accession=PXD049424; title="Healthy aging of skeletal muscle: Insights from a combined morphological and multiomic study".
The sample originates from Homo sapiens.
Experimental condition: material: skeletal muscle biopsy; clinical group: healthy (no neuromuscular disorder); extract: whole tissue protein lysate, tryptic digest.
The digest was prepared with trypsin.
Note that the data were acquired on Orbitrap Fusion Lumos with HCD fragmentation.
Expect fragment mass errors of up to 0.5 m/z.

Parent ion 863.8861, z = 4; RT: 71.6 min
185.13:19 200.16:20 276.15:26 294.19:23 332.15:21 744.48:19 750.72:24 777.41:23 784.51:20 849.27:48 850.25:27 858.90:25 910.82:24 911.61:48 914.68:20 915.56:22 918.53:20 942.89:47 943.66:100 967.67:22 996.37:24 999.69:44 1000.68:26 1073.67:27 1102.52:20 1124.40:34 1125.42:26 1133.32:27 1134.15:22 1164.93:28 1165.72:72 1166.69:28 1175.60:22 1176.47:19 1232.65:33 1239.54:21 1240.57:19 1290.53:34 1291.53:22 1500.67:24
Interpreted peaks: 294.19 y2; 1102.52 y9; 1239.54 y10; 784.51 y14^2; 914.68 y16^2; 942.89 y17^2; 999.69 y18^2; 1164.93 y21^2; 777.41 y21^3; 996.37 b6; 1124.40 b7; 943.66 b14^2; 276.15 y2-18; 1290.53 b9-18; 849.27 b5 or y15^2; 1125.42 b7+i; 1291.53 b9-18+i
ID: C[Glutathione]PETLFQPSFIGMESAGIHETTYNSIM[Oxidation]K
Assignment confidence: speculative
Observed mass: 3451.515 Da